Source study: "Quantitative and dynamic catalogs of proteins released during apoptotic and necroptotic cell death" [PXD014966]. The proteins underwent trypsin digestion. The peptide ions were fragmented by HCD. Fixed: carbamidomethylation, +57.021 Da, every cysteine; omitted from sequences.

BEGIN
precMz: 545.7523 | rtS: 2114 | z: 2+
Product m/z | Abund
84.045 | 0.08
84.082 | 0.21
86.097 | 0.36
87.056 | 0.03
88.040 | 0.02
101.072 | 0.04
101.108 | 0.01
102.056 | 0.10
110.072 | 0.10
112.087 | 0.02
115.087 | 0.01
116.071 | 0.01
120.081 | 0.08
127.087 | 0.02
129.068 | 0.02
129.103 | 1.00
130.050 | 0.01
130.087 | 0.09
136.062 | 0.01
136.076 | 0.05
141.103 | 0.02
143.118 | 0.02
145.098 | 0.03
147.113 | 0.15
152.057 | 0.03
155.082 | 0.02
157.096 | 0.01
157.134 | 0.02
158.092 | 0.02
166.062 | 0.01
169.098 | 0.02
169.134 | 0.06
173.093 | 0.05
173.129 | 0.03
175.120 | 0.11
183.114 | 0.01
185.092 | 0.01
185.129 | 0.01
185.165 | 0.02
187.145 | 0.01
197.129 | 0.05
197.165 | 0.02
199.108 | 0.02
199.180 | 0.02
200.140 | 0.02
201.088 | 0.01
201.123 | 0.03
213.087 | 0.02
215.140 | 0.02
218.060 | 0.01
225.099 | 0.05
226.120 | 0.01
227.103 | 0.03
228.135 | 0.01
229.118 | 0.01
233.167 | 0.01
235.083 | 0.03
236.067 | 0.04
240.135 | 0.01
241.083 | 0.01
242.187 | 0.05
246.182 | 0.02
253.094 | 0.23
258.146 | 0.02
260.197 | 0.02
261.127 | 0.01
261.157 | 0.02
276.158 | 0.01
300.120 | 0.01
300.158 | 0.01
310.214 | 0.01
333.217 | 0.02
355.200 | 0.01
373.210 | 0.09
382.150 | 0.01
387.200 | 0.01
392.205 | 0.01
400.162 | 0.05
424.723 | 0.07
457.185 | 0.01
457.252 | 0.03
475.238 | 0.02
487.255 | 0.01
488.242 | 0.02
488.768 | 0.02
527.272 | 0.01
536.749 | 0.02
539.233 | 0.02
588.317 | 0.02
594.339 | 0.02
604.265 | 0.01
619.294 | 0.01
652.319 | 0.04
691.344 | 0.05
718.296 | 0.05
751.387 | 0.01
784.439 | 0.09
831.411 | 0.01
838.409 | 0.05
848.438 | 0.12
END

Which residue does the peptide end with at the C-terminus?
Residue: lysine (K).

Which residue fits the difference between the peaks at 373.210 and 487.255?
The two peaks differ by 114.045; this matches asparagine (N), residue mass 114.043.

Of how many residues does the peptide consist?
The peptide has 9 residues.

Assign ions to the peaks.
147.113 [y1 +K]; 276.158 [y2 +E]; 373.210 [y3 +P]; 487.255 [y4 +N]; 691.344 [y6 +GF]; 838.409 [y7 +F]; 488.242 [y8++ +H]; 253.094 [b2 +DH]; 400.162 [b3 +F]; 457.185 [b4 +G]; 718.296 [b6 +FN]; 129.103 [y1-H2O]; 130.087 [y1-NH3]; 258.146 [y2-H2O]; 355.200 [y3-H2O]; 235.083 [b2-H2O]; 382.150 [b3-H2O]; 88.040 [a1]; 225.099 [a2]; 536.749 [prec-H2O++]; 84.045 [immonium E-H2O]; 84.082 [immonium K-NH3]; 87.056 [immonium N]; 101.108 [immonium K]; 102.056 [immonium E]; 110.072 [immonium H]; 120.081 [immonium F]

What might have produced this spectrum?
DHFGFNPEK - 99%

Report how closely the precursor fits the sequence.
A theoretical m/z of 545.7513 puts the error at +1.9 ppm.

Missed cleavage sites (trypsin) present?
None present.

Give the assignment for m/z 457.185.
mz=457.185; ion=b4; description=the first 4 residues (DHFG), charge 1+